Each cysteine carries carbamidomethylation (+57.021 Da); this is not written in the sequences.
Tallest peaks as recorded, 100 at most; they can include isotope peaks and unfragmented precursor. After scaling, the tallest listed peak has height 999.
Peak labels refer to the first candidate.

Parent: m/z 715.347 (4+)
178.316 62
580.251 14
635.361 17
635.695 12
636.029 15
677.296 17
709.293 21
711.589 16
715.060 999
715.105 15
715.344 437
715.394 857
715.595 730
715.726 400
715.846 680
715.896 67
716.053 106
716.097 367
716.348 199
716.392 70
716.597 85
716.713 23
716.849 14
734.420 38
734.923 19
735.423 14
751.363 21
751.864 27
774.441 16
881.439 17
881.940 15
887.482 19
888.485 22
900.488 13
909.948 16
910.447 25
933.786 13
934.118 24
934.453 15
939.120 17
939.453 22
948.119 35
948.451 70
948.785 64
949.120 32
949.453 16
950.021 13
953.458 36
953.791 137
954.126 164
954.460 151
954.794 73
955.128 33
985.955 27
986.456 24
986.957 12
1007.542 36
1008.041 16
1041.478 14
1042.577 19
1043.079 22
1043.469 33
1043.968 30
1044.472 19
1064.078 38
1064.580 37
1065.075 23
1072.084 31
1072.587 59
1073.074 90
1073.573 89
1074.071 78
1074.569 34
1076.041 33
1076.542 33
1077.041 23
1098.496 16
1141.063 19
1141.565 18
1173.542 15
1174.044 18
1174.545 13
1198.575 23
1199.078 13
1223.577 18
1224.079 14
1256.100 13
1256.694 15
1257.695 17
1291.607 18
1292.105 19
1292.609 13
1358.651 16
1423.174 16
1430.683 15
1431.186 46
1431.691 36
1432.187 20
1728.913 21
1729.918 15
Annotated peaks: z(6) 774.441; z(14)++ 751.363; z(16)++ 881.439; z(17)++ 909.948; z(20)++ 1076.041; c(4) 580.251; c(5) 709.293; c(8) 1041.478; c(9) 1098.496; c(11) 1358.651; c(18)++ 985.955; c(19)++ 1043.469; c(21)++ 1173.542; c(23)++ 1291.607; y(7)-H2O 887.482; p++++ 715.344; p+++ 953.458; p++++ iso1 715.595; p++++ iso2 715.846; p++++ iso3 716.097; z(14)++ iso1 751.864; z(16)++ iso1 881.940; y(7)-H2O iso1 888.485; z(17)++ iso1 910.447; c(18)++ iso1 986.456; c(18)++ iso2 986.957; c(19)++ iso1 1043.968; c(19)++ iso2 1044.472; z(20)++ iso1 1076.542; z(20)++ iso2 1077.041; c(21)++ iso1 1174.044; c(21)++ iso2 1174.545; c(23)++ iso1 1292.105; c(23)++ iso2 1292.609
Peptide call: WFNDEKGFGFITPQGGGDDLFVHFK (confidence 99%)
PTMs: none
Formula: C136H184N32O37
Calculated monoisotopic mass: 2857.3500 Da
Explained intensity: 37%
Bond coverage: 9 of 24
Stretches of unproven order: W1-D4, K6-F8, F10-I11, T12-D18, L20-F21, V22-H23, F24-K25

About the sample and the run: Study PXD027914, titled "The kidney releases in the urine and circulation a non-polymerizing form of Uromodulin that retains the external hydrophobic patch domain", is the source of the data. The sample: organism: Homo sapiens; method: Orbitrap Fusion Lumos, trypsin digest, EThcD. Proteins were digested with trypsin. Peptide fragmentation: EThcD.